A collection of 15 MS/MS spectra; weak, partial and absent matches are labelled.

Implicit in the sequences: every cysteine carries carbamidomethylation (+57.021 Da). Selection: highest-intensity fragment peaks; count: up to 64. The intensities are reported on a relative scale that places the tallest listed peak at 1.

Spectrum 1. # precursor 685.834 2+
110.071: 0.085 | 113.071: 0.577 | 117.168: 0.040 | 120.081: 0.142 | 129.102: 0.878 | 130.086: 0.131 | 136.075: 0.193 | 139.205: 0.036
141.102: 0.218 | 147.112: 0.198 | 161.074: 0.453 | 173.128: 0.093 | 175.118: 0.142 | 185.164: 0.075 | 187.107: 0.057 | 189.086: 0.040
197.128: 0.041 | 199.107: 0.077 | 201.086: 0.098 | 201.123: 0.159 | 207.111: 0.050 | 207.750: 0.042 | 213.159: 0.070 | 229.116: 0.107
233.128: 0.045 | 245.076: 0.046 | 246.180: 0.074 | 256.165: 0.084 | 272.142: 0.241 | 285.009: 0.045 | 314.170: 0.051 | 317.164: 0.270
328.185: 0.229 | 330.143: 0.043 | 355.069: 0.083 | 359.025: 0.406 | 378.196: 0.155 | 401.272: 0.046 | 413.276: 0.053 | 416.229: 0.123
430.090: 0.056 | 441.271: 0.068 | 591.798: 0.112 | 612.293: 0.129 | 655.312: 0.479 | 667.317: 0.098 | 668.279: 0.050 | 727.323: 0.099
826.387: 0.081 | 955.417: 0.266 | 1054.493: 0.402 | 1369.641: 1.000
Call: unknown

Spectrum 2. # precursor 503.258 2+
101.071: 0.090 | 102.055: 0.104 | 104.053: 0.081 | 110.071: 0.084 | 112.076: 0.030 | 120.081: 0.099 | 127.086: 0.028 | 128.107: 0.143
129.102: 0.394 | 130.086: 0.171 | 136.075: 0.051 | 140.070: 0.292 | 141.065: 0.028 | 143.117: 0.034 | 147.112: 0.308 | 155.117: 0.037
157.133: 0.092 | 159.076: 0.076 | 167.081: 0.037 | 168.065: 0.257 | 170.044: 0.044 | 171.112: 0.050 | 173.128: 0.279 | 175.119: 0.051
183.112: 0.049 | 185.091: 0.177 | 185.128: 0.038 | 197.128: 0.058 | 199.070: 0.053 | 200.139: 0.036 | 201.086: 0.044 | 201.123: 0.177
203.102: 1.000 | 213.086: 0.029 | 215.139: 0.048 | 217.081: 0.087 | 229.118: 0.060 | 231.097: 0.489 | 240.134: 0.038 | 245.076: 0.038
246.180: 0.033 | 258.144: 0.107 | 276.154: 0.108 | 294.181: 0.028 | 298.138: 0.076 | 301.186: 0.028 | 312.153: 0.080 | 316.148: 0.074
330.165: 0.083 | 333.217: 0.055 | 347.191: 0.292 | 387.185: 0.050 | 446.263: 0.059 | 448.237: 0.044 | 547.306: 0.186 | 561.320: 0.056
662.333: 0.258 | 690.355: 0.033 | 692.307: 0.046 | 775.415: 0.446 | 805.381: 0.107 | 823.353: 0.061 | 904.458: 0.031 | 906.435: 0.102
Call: TELDTVAEK
Posterior probability: 0.99
Theoretical neutral mass: 1004.5026 Da
Labelled peaks: 203.102 is a2 | 231.097 is b2 | 775.415 is y7 | 129.102 is y1-H2O | 147.112 is y1 | 347.191 is y3 | 173.128 is internal TV-CO | 662.333 is y6 | 547.306 is y5 | 201.123 is internal TV | 130.086 is y1-NH3 | 276.154 is y2 | 258.144 is y2-H2O | 102.055 is E immonium | 217.081 is internal DT | 330.165 is y3-NH3 | 298.138 is internal DTV-H2O | 316.148 is internal DTV | 229.118 is internal LD | 446.263 is y4 | 199.070 is internal DT-H2O | 171.112 is internal VA | 387.185 is internal DTVA | 183.112 is internal TV-H2O | 201.086 is internal AE | 143.117 is internal VA-CO | 904.458 is y8 | 213.086 is b2-H2O

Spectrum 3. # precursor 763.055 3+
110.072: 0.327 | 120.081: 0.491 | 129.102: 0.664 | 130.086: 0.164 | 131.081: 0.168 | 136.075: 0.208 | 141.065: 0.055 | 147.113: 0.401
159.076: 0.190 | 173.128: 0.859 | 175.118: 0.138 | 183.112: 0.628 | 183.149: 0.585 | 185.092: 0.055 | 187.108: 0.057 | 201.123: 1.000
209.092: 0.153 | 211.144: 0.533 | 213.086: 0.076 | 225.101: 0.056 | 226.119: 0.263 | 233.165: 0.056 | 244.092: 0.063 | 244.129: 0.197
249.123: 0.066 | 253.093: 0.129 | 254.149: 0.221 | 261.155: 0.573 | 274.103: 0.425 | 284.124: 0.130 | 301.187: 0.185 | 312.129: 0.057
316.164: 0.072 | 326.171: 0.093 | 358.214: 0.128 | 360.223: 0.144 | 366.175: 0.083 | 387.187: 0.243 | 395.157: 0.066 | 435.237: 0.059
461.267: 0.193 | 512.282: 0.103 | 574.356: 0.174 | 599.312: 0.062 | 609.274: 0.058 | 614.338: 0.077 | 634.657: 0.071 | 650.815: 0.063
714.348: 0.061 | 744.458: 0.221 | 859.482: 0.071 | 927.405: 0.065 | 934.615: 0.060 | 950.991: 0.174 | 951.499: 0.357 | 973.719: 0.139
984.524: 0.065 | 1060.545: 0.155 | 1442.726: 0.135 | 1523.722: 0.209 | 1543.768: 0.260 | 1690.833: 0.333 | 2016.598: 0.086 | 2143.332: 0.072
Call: none found

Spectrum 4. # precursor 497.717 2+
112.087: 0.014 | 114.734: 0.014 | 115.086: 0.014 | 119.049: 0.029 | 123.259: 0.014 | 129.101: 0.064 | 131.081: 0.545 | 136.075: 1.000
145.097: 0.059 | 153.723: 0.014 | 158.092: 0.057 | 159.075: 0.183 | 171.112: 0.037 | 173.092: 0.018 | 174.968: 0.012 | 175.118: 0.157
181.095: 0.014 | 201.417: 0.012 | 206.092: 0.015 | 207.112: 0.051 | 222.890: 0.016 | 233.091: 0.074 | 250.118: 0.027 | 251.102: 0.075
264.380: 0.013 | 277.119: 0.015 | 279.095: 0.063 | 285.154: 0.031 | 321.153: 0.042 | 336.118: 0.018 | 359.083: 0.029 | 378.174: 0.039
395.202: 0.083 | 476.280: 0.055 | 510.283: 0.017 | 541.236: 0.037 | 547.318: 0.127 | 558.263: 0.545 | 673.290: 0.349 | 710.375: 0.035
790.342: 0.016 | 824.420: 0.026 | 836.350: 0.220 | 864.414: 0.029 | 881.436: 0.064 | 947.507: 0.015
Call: SAYDYGYR
Posterior probability: 0.90
Theoretical neutral mass: 993.4192 Da
Labelled peaks: 136.075 is Y immonium | 131.081 is a2 | 558.263 is y4 | 673.290 is y5 | 836.350 is y6 | 159.075 is b2 | 175.118 is y1 | 395.202 is y3 | 251.102 is internal YD-CO | 279.095 is internal YD | 158.092 is y1-NH3 | 321.153 is y2-NH3 | 378.174 is y3-NH3 | 541.236 is y4-NH3 | 336.118 is internal DYG | 112.087 is R-NH3 immonium

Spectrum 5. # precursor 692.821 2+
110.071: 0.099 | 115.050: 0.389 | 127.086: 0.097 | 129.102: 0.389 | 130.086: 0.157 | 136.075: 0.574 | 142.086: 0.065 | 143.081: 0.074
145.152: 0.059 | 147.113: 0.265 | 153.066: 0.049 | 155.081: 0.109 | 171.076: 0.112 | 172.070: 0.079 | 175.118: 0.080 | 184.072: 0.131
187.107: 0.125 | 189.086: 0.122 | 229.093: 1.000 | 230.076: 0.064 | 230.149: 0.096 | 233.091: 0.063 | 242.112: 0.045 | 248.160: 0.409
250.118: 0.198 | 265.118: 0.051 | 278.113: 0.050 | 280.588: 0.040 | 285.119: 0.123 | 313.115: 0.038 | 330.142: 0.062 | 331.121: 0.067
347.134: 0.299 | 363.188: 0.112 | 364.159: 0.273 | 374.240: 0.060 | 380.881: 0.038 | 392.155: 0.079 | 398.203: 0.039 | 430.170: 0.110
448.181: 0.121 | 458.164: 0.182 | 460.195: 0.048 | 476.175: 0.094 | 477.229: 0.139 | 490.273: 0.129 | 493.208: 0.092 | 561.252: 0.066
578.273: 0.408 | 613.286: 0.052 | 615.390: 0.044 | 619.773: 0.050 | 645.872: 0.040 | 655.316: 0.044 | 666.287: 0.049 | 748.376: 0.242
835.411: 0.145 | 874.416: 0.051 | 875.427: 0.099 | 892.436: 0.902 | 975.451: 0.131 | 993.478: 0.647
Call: unassigned

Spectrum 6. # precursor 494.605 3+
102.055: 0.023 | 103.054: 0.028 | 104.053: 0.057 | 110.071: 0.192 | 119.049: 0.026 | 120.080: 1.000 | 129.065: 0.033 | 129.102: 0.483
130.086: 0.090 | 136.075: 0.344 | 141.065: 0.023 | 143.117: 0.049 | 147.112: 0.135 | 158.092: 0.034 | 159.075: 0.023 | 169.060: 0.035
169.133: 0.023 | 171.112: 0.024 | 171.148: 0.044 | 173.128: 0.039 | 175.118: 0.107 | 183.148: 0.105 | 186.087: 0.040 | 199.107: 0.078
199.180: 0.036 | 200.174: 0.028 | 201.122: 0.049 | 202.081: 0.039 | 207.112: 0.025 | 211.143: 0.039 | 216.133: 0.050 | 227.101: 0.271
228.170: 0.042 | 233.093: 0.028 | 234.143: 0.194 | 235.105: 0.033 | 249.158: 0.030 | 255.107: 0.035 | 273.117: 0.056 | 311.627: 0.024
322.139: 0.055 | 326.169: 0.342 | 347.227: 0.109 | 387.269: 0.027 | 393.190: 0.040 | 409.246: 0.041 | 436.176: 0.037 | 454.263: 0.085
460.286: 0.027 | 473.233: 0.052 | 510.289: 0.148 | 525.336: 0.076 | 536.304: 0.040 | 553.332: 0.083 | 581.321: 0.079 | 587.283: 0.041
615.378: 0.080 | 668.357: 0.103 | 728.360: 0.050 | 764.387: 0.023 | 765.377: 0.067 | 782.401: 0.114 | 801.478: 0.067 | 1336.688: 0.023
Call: unknown

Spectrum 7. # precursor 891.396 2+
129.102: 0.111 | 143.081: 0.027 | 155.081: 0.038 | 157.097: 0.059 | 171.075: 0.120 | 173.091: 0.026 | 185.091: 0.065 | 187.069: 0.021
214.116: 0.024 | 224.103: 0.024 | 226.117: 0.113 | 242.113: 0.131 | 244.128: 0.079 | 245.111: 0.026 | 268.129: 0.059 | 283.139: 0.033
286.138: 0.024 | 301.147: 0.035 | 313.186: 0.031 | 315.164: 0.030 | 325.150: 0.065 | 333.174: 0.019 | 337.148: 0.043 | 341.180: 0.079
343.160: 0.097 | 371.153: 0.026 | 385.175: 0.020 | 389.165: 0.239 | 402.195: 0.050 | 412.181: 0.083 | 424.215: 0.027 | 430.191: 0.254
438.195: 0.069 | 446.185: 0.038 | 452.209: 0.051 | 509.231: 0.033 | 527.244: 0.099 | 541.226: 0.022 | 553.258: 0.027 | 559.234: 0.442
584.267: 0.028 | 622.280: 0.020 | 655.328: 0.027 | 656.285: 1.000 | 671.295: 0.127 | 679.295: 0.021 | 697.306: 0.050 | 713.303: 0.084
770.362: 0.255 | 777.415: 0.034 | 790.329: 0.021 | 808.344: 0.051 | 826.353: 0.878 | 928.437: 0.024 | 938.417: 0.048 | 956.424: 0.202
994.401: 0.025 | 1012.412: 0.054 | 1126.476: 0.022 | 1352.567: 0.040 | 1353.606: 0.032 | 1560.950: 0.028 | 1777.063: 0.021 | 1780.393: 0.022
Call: unknown

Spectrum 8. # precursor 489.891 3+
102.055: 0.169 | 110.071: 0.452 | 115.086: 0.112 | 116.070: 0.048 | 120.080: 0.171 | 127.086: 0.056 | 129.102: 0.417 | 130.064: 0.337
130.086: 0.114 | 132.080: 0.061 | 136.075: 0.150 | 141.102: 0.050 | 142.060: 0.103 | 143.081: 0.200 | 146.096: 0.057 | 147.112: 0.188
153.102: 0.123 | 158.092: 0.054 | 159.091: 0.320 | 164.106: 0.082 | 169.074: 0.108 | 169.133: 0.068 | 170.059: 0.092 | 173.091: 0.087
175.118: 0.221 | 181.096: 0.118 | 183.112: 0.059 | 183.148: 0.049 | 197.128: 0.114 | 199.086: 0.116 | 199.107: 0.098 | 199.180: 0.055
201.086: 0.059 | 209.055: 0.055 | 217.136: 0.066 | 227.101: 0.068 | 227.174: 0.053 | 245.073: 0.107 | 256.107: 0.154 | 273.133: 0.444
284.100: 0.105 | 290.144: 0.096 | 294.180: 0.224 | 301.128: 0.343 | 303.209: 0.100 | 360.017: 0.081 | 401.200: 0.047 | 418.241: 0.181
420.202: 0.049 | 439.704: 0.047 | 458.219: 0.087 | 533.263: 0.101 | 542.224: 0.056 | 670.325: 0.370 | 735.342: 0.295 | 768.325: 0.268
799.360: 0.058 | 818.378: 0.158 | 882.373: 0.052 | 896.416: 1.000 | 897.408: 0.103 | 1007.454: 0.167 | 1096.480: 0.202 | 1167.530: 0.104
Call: EPIEEAEHEQEK
Posterior probability: 0.80
Labelled peaks: 110.071 is H immonium | 129.102 is y1-H2O | 670.325 is y5 | 147.112 is y1 | 102.055 is a1 | 130.086 is y1-NH3 | 533.263 is y4 | 199.107 is a2 | 227.101 is b2 | 799.360 is y6

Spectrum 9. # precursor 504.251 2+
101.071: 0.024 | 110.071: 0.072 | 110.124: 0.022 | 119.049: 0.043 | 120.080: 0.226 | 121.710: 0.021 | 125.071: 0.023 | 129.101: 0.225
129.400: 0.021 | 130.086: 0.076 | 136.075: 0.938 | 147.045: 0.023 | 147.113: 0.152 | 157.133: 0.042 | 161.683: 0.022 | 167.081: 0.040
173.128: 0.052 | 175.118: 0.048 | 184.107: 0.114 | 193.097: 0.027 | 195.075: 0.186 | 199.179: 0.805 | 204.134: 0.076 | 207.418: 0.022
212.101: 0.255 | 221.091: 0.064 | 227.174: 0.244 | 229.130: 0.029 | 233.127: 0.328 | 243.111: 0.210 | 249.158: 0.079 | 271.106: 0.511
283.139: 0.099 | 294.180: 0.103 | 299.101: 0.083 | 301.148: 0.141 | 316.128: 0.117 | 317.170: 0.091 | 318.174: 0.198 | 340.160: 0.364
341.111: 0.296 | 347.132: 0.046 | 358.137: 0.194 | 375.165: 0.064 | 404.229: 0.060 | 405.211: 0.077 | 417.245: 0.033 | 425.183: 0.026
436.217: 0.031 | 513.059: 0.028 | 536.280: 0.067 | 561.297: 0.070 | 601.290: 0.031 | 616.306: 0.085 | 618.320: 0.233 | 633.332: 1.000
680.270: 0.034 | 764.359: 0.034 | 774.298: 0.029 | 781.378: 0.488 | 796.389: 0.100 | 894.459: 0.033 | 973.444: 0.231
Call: NPYPNQFK
Posterior probability: 0.80
Labelled peaks: 633.332 is y5 | 136.075 is Y immonium | 340.160 is internal PNQ | 212.101 is b2 | 120.080 is F immonium | 129.101 is y1-H2O | 358.137 is b3-NH3 | 195.075 is b2-NH3 | 147.113 is y1 | 184.107 is a2 | 294.180 is y2 | 796.389 is y6 | 317.170 is y5++ | 616.306 is y5-NH3 | 405.211 is y3-NH3 | 130.086 is y1-NH3 | 536.280 is y4 | 375.165 is b3 | 404.229 is y3-H2O | 101.071 is Q immonium

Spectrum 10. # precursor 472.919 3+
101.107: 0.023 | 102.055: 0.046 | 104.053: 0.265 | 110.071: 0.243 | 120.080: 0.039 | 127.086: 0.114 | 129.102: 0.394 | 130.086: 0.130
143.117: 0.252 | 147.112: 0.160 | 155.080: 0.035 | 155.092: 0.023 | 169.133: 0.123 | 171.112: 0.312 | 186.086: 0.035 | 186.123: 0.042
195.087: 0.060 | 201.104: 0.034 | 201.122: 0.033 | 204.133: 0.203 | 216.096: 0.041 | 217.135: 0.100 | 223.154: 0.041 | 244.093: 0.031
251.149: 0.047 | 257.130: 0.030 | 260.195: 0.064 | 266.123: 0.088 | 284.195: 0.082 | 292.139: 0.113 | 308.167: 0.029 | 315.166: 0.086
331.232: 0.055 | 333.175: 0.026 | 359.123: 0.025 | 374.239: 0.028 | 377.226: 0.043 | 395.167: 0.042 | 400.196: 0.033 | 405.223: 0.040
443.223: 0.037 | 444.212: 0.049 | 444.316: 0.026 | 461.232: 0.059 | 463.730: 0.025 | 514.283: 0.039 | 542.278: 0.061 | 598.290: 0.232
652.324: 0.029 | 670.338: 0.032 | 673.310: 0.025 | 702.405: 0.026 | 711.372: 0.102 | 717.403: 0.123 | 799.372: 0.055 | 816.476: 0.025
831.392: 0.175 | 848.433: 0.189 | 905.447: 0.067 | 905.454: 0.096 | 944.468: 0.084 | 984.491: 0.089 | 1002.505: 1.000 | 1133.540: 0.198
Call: IGIMPGHIHQEGK
Posterior probability: 0.99
Theoretical neutral mass: 1415.7344 Da
Labelled peaks: 1002.505 is y9 | 129.102 is y1-H2O | 171.112 is b2 | 104.053 is M immonium | 143.117 is a2 | 110.071 is H immonium | 598.290 is y5 | 204.133 is y2 | 1133.540 is y10 | 848.433 is y7 | 147.112 is y1 | 130.086 is y1-NH3 | 127.086 is internal PG-CO | 292.139 is internal PGH | 711.372 is y6 | 905.454 is y8 | 984.491 is y9-H2O | 266.123 is internal HQ | 315.166 is y3-H2O | 284.195 is b3 | 542.278 is internal PGHIH | 195.087 is internal GH | 461.232 is y4 | 251.149 is internal HI | 102.055 is E immonium | 186.123 is y2-H2O | 395.167 is internal HQE | 223.154 is internal HI-CO | 405.223 is internal PGHI | 443.223 is y4-H2O | 155.080 is internal PG | 670.338 is internal PGHIHQ | 652.324 is y12++ | 308.167 is internal GHI | 333.175 is y3 | 101.107 is K immonium

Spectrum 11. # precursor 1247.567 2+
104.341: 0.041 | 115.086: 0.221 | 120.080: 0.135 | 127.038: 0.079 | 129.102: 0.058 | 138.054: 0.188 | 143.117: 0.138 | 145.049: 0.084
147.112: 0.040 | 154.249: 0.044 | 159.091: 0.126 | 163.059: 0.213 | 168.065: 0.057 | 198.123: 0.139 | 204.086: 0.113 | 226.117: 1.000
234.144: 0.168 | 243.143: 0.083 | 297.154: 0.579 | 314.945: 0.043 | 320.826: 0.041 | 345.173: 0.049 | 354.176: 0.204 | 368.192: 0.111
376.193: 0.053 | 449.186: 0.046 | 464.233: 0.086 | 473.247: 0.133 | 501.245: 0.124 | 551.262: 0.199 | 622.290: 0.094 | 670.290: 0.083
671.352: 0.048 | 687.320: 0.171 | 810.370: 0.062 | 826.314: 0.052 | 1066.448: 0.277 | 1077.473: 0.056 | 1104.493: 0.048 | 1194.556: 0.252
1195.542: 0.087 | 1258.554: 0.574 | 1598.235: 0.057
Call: AVPQAGFWTYDPGFM[+15.9949]STASTESK
Posterior probability: 0.90
Theoretical neutral mass: 2493.1158 Da
Labelled peaks: 297.154 is internal PQA | 1258.554 is y12 | 1194.556 is y12-CH4SO | 354.176 is internal PQAG | 551.262 is y5 | 687.320 is internal PQAGFW | 234.144 is y2 | 143.117 is a2 | 120.080 is F immonium | 159.091 is W immonium | 501.245 is internal PQAGF | 622.290 is y6 | 464.233 is y4 | 810.370 is y8 | 129.102 is y1-H2O | 345.173 is y3-H2O | 671.352 is b7 | 1104.493 is y10 | 449.186 is internal PGFM[+15.9949] | 147.112 is y1

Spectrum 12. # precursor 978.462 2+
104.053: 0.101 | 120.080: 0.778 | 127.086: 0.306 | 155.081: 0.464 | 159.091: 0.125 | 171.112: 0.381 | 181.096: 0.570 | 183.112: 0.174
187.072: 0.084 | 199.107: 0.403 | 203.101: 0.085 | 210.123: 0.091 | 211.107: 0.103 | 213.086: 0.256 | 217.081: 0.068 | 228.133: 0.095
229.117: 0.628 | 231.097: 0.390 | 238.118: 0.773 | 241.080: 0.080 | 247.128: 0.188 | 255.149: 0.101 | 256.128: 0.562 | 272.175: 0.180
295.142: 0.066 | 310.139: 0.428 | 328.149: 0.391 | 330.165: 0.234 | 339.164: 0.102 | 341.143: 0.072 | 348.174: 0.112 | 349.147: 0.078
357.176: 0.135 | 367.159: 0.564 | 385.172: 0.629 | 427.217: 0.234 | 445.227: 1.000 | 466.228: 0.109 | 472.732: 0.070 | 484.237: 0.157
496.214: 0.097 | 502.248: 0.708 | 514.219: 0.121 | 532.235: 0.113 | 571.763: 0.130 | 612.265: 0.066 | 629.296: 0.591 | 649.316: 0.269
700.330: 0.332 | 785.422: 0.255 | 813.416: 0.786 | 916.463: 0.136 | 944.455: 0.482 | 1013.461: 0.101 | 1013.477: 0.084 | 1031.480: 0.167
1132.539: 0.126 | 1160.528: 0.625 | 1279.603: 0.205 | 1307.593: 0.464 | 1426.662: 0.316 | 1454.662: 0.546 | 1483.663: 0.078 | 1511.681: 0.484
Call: no reliable match

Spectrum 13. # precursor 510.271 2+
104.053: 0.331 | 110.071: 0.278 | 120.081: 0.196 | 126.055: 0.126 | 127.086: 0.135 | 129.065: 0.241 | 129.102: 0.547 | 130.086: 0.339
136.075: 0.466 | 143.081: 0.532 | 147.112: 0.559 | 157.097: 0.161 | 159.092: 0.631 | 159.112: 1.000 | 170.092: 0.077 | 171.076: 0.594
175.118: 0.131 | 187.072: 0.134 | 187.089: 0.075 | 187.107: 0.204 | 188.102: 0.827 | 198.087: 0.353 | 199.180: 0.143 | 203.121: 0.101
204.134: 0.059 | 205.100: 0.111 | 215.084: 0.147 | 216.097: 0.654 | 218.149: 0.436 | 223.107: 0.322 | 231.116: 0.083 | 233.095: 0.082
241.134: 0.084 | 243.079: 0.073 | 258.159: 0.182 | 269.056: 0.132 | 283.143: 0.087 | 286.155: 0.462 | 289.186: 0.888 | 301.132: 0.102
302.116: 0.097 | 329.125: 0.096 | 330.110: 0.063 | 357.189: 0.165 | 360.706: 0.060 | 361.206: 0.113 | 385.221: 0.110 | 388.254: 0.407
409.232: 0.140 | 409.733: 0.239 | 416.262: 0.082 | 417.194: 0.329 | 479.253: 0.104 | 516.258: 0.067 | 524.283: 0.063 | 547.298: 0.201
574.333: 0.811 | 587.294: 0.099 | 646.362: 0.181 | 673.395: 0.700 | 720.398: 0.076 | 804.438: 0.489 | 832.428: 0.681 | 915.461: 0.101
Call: NTMVWVAAK
Posterior probability: 0.99
Theoretical neutral mass: 1018.5270 Da
Labelled peaks: 289.186 is y3 | 188.102 is a2 | 574.333 is y5 | 673.395 is y6 | 216.097 is b2 | 159.092 is W immonium | 147.112 is y1 | 129.102 is y1-H2O | 143.081 is internal AA | 804.438 is y7 | 286.155 is internal VW | 218.149 is y2 | 388.254 is y4 | 198.087 is b2-H2O | 130.086 is y1-NH3 | 104.053 is M immonium | 417.194 is internal MVW | 258.159 is internal VW-CO | 357.189 is internal WVA | 215.084 is internal TM-H2O | 205.100 is internal TM-CO | 385.221 is internal VWV | 203.121 is internal MV-CO | 329.125 is b3-H2O | 231.116 is internal MV | 233.095 is internal TM | 516.258 is internal MVWV | 330.110 is b3-NH3

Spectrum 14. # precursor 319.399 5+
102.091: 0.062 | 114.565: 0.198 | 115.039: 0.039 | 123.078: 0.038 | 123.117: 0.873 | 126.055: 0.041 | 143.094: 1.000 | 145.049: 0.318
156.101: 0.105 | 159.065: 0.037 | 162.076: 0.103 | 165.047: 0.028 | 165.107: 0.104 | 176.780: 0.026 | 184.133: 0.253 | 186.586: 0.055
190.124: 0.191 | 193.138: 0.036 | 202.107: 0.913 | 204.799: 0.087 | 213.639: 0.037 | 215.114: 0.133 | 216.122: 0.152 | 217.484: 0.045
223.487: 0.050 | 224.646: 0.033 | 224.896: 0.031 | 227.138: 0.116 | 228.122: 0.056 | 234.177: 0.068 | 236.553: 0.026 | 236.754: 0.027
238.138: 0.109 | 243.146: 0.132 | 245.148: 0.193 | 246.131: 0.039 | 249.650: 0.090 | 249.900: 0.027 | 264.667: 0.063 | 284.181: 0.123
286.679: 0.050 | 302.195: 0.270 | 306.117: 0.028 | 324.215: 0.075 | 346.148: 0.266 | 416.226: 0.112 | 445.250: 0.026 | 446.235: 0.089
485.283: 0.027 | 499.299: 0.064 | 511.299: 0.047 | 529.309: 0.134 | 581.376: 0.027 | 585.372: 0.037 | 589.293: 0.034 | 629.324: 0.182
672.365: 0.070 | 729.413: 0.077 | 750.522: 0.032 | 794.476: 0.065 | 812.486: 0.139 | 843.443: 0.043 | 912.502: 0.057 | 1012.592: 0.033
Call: no peptide assigned

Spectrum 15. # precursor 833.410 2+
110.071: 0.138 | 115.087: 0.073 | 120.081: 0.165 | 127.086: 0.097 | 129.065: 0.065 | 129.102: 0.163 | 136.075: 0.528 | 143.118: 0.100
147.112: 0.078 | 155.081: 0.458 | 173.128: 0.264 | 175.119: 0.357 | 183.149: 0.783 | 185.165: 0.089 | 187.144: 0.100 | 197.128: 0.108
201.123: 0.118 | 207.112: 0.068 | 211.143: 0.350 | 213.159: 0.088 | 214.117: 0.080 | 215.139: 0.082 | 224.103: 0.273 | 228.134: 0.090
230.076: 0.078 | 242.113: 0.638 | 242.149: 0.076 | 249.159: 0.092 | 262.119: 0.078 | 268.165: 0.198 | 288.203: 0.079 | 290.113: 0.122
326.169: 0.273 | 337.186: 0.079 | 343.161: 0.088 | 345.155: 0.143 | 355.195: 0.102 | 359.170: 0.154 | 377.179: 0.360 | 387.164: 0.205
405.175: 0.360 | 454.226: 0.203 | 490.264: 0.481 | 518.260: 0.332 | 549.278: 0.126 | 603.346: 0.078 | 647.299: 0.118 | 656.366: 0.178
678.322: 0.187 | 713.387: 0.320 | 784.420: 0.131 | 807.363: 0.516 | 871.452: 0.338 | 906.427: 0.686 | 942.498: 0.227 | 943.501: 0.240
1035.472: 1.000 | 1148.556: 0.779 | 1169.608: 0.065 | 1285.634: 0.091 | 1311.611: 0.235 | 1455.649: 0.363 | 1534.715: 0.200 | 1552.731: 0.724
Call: no peptide assigned

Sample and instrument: Cleaved with trypsin. Mass spectrometer: Q Exactive. Peaks come from MaxQuant's processed lists, in which most multiply charged fragments are given as 1+.